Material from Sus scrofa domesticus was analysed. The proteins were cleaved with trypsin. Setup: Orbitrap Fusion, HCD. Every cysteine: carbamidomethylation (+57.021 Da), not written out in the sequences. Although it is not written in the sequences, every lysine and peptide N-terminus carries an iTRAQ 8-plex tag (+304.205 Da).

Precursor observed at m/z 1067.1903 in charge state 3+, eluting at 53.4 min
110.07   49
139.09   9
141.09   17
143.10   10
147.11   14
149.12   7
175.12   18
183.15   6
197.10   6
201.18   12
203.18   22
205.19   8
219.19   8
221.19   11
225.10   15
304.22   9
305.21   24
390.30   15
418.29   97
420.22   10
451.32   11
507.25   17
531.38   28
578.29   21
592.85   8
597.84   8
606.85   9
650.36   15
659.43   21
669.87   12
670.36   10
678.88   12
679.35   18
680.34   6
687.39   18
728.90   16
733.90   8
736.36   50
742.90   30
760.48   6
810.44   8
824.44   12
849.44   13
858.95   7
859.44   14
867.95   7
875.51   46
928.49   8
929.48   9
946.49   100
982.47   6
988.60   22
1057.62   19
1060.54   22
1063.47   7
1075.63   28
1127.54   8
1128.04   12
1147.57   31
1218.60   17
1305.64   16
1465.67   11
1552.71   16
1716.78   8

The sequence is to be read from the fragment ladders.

The 3+ precursor ion, m/z 1067.1903, has neutral mass 3198.549 Da.

The y ions, taken from the C-terminus, build up from water plus a proton (19.018):
y1 175.12: +156.10 = R
y 420.22: +245.10 = a gap that fits M + N (order open)
y 507.25: +87.03 = S
y 578.29: +71.04 = A
y 736.36: +158.07 = a gap that fits A + S, or G + T (order open)
y 849.44: +113.08 = L/I
y 946.49: +97.05 = P
y 1060.54: +114.05 = N
y 1147.57: +87.03 = S
y 1218.60: +71.03 = A
y 1305.64: +87.04 = S
y 1465.67: +160.03 = C(+57.02)
y 1552.71: +87.04 = S
Taking the last y ion from MH+ leaves 1646.85 = a stretch of undetermined residues

b series, N-terminal end first, starting from the mass of a proton (1.007):
b1 418.29: +417.28 = L/I with the terminal +304.21
b2 531.38: +113.09 = L/I
b3 659.43: +128.05 = Q
b4 760.48: +101.05 = T
b5 875.51: +115.03 = D
b6 988.60: +113.09 = L/I
b7 1075.63: +87.03 = S

Between the cleavages of b 1075.63 and y 1552.71, by the precursor mass: 572.22 = a stretch of undetermined residues

These steps get as far as LLQTDLS[572.22 Da]SCSASNPL[158.07 Da]AS[245.10 Da]R, leaving the gaps open. L = Leu or Ile.

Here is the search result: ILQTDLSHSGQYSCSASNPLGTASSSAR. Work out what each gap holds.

HSGQY weighs 572.234, for the gap of 572.22.
GT weighs 158.069, for the gap of 158.07.
SSA weighs 245.101, for the gap of 245.10.
Peptide mass: 3198.552 Da (calculated).

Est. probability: 0.99
Fragment ions: y1 175.12, y4 420.22, y5 507.25, y6 578.29, y8 736.36, y9 849.44, y10 946.49, y11 1060.54, y12 1147.57, y13 1218.60, y14 1305.64, y15 1465.67, y16 1552.71, b1 418.29, b2 531.38, b3 659.43, b4 760.48, b5 875.51, b6 988.60, b7 1075.63, b8^2 606.85, b9^2 650.36, b10^2 678.88, b11^2 742.90, b12^2 824.44, b13^2 867.95, b18^2 1127.54, y10-18 928.49, y10-17 929.48, b7-18 1057.62, b8-18^2 597.84, b10-18^2 669.87, b10-17^2 670.36, b11-18^2 733.90, b13-18^2 858.95, b13-17^2 859.44, b15-18^2 982.47, a1 390.30, internal-SH-28 197.10, internal-SH 225.10, immonium H 110.07, b18^2 13C 1128.04